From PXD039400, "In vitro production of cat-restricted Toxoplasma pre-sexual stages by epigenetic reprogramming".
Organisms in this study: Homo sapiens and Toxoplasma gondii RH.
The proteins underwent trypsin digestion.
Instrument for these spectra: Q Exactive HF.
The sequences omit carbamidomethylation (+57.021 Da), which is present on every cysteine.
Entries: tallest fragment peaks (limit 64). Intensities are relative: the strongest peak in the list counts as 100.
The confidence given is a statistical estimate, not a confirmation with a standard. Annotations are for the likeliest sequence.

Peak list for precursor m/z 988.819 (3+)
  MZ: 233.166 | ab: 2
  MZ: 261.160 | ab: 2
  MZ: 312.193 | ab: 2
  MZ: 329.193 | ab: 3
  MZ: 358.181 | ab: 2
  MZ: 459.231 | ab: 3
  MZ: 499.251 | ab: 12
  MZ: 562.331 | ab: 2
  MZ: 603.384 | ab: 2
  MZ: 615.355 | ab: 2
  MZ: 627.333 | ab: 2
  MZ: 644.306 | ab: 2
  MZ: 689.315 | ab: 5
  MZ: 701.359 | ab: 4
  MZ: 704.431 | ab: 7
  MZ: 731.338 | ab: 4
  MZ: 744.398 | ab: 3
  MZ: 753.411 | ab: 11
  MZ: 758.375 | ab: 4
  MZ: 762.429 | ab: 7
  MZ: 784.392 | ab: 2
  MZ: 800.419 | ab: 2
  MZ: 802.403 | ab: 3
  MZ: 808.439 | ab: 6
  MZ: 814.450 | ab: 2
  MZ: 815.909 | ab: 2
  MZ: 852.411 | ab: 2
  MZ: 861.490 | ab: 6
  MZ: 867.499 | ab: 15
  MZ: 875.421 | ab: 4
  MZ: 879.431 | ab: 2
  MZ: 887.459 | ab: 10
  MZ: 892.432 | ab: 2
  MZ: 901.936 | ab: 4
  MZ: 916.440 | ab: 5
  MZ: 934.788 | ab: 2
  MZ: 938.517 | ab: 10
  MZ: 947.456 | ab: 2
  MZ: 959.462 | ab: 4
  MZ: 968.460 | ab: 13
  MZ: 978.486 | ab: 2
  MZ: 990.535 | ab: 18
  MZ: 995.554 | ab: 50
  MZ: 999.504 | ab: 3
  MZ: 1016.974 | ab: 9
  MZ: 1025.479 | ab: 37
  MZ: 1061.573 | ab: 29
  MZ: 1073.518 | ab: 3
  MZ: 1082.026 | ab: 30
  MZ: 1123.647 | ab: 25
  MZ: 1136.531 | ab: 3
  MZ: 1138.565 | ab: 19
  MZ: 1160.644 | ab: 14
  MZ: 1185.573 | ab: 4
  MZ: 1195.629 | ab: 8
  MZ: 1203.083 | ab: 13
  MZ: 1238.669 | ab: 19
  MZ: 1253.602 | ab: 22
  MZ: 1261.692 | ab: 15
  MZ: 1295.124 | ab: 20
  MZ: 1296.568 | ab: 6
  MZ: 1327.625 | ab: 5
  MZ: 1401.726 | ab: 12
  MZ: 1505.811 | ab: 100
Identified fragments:
312.19 b3
358.18 internal PIM[+15.9949]
459.23 b4
562.33 y10++
603.38 y5
689.32 b6
701.36 y12++
704.43 y6
784.39 b7-H2O
802.40 b7
815.91 y14++
867.50 y7
916.44 y15-NH3++
938.52 y8
959.46 y16-H2O++
968.46 y16++
995.55 y9
1016.97 y17-NH3++
1025.48 y17++
1073.52 y18-NH3++
1082.03 y18++
1123.65 y10
1138.57 y19++
1203.08 y20++
1238.67 y11
1253.60 y21++
1401.73 y12
Possible identities:
#1 TPIM[+15.9949]TELINSW[+31.9898]NDYDKGAYTTTLLR, good, 85%
Modifications: oxidation on M4 and dioxidation on W11
Explained intensity: 49%
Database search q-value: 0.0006